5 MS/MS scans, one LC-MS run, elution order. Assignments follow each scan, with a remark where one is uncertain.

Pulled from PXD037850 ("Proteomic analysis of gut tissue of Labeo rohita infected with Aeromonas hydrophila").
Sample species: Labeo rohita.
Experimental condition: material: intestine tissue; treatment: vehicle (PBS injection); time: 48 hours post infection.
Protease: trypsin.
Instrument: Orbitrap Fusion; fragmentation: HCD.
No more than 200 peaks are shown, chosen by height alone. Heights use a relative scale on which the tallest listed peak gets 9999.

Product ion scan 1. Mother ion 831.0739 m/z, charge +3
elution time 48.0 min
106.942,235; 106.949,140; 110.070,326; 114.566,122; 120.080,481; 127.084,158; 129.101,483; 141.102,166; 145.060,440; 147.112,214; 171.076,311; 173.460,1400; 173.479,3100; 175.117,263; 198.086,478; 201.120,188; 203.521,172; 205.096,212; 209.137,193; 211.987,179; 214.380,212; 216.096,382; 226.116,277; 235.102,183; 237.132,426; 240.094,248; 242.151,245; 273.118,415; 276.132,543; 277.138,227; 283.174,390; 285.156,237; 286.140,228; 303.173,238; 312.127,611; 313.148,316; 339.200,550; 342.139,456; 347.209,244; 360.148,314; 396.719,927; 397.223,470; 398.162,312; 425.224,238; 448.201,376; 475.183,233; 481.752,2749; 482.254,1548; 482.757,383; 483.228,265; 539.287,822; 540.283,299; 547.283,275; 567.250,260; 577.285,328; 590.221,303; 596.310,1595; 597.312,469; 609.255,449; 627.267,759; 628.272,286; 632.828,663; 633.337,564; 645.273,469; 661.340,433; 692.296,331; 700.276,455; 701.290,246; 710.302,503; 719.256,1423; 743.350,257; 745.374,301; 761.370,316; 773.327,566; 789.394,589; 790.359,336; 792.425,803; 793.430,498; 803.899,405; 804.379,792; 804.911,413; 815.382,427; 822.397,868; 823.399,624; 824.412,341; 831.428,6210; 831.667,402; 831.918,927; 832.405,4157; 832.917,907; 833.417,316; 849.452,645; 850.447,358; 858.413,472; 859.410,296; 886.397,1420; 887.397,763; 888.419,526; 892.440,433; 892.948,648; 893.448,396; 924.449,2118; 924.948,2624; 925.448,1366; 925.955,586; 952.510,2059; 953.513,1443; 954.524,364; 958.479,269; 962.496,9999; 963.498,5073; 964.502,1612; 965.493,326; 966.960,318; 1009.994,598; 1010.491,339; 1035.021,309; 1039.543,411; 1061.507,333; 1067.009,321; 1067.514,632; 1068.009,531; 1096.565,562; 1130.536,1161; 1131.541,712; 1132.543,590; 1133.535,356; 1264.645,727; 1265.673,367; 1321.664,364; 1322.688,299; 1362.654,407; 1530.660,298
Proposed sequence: GSAGSNGLP(ox)GKDGMNGLP(ox)GPVGPP(ox)GPR (30%); or GSAGSNGLPGKDGM(ox)NGLP(ox)GPVGPP(ox)GPR (5%)
The fragments leave the site open.
Peak labels for the leading candidate: 145.060 b(2)+, 175.117 y(1)+, 198.086 b(3)-H2O+, 216.096 b(3)+, 273.118 b(4)+, 285.156 int. NGL, 342.139 b(5)-H2O+, 360.148 b(5)+, 396.719 y(8)++, 397.223 y(8)++ isotope, 425.224 y(9)++, 481.752 y(10)++, 482.254 y(10)++ isotope, 482.757 y(10)++ 2nd isotope, 539.287 y(5)+, 596.310 y(6)+, 597.312 y(6)+ isotope, 627.267 b(8)-NH3+, 628.272 b(8)-NH3+ isotope, 792.425 y(8)+, 793.430 y(8)+ isotope, 849.452 y(9)+, 924.449 y(19)++, 924.948 y(19)++ isotope, 925.448 y(19)++ 2nd isotope, 925.955 y(19)++ 3rd isotope, 962.496 y(10)+, 963.498 y(10)+ isotope, 964.502 y(10)+ 2nd isotope

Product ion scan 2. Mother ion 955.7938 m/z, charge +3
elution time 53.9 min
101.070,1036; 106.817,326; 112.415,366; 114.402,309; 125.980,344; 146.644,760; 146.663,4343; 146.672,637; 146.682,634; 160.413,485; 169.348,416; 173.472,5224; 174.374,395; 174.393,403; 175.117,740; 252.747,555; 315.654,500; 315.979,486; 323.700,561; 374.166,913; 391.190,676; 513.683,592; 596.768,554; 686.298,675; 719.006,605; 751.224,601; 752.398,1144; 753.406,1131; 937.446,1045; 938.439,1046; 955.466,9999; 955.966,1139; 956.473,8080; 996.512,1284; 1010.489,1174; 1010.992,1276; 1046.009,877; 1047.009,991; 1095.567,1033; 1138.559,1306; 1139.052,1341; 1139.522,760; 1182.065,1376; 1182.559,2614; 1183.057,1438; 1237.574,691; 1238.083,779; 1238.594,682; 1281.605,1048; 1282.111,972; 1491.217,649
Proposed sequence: SSQAQSGQAPSHEMETIVNTQHEVLR isolated at M+1 (90%)
Peak labels: 101.070 imm Q, 175.117 y(1)+, 374.166 b(4)+, 996.512 y(8)+, 1010.489 y(17)++, 1010.992 y(17)++ isotope, 1046.009 y(18)++, 1182.065 y(21)++, 1182.559 y(21)++ isotope, 1183.057 y(21)++ 2nd isotope, 1237.574 y(22)-NH3++, 1238.083 y(22)-NH3++ isotope, 1238.594 y(22)-NH3++ 2nd isotope, 1281.605 y(23)++, 1282.111 y(23)++ isotope

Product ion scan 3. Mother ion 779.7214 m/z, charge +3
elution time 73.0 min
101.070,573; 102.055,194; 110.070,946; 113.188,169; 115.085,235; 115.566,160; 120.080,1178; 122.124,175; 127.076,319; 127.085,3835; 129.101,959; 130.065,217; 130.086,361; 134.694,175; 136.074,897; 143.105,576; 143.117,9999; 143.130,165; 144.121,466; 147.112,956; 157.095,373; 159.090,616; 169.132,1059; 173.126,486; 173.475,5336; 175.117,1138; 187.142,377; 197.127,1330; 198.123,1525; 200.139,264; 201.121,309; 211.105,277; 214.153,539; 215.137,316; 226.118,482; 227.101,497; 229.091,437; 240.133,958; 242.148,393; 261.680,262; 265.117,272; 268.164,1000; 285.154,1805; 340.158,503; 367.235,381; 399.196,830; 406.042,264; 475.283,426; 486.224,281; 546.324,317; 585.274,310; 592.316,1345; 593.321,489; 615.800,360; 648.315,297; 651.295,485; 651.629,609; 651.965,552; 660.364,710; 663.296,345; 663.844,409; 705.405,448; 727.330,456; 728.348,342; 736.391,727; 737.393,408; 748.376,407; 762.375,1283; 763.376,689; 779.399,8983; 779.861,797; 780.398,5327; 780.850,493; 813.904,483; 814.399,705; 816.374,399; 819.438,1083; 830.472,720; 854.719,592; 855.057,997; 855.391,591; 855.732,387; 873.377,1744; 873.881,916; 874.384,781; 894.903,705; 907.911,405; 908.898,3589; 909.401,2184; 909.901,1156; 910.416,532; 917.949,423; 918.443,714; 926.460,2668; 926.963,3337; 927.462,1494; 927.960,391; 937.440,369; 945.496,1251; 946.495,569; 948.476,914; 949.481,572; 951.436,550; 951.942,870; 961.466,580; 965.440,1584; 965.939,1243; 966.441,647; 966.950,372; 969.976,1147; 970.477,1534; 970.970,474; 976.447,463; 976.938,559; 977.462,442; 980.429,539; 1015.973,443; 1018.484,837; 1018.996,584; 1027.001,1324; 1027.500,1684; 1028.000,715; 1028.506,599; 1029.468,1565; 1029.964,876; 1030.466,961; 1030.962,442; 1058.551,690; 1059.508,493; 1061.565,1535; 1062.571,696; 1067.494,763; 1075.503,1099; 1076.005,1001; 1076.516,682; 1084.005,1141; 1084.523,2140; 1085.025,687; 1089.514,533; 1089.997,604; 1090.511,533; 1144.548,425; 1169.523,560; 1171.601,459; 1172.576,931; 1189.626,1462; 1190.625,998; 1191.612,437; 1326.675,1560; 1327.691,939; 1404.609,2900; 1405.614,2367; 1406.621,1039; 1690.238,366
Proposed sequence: (cam)-INNSPQNWHQLENIGNFVR (70%)
Peak labels: 101.070 imm Q, 102.055 imm E, 110.070 imm H, 120.080 imm F, 143.117 a(1)+, 144.121 a(1)+ isotope, 159.090 imm W, 175.117 y(1)+, 285.154 b(2)+, 340.158 int. PQN, 399.196 b(3)+, 486.224 b(4)+, 592.316 y(5)+, 593.321 y(5)+ isotope, 663.296 int. PQNWH, 663.844 y(11)++, 705.405 y(6)+, 748.376 y(12)-NH3++, 813.904 y(13)++, 814.399 y(13)++ isotope, 819.438 y(7)+, 917.949 y(15)-NH3++, 918.443 y(15)-NH3++ isotope, 926.460 y(15)++, 926.963 y(15)++ isotope, 927.462 y(15)++ 2nd isotope, 927.960 y(15)++ 3rd isotope, 948.476 y(8)+, 949.481 y(8)+ isotope, 961.466 y(16)-NH3++, 969.976 y(16)++, 970.477 y(16)++ isotope, 970.970 y(16)++ 2nd isotope, 1018.484 y(17)-NH3++, 1027.001 y(17)++, 1027.500 y(17)++ isotope, 1028.000 y(17)++ 2nd isotope, 1028.506 y(17)++ 3rd isotope, 1061.565 y(9)+, 1062.571 y(9)+ isotope, 1075.503 y(18)-NH3++, 1076.005 y(18)-NH3++ isotope, 1076.516 y(18)-NH3++ 2nd isotope, 1171.601 y(10)-H2O+, 1189.626 y(10)+, 1190.625 y(10)+ isotope, 1326.675 y(11)+

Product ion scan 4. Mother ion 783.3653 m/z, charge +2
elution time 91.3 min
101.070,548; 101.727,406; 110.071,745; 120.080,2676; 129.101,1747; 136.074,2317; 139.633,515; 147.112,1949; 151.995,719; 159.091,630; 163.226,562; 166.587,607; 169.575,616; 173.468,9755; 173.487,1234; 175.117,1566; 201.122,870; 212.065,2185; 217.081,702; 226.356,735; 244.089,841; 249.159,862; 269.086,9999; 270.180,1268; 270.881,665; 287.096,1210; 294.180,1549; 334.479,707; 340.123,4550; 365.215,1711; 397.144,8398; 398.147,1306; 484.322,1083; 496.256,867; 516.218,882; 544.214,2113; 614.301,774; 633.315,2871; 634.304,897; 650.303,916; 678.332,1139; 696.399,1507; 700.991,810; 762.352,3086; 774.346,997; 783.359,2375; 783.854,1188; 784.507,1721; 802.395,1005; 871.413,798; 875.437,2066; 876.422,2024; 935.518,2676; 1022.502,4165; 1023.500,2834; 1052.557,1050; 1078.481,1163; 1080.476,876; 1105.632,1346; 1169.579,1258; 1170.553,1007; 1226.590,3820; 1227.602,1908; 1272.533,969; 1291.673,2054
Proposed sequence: N(-nh3)NGAGFFLEHMAFK (35%); or NN(-nh3)GAGFFLEHMAFK (35%)
The fragments leave the site open.
Peak labels for the leading candidate: 110.071 imm H, 120.080 imm F, 129.101 y(1)-H2O+, 147.112 y(1)+, 212.065 b(2)+, 269.086 b(3)+, 294.180 y(2)+, 340.123 b(4)+, 365.215 y(3)+, 397.144 b(5)+, 398.147 int. EHM, 496.256 y(4)+, 516.218 a(6)+, 544.214 b(6)+, 633.315 y(5)+, 762.352 y(6)+, 774.346 prec-H2O++, 783.359 prec++, 783.854 prec++ isotope, 875.437 y(7)+, 1022.502 y(8)+, 1023.500 y(8)+ isotope, 1169.579 y(9)+, 1226.590 y(10)+, 1227.602 y(10)+ isotope, 1272.533 b(12)+

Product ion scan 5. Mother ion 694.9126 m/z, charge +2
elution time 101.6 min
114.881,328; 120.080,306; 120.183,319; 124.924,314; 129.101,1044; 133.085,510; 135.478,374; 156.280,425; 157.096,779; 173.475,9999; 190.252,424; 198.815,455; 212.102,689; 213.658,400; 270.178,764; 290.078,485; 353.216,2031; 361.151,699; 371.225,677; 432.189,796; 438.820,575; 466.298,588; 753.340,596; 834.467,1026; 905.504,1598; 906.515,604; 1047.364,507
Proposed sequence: (carb)-IITLAGPTTAIFK (40%)
Peak labels: 120.080 imm F, 129.101 a(1)+, 157.096 b(1)+, 270.178 b(2)+, 353.216 b(3)-H2O+, 371.225 b(3)+, 466.298 b(4)-H2O+, 834.467 y(8)+, 905.504 y(9)+, 906.515 y(9)+ isotope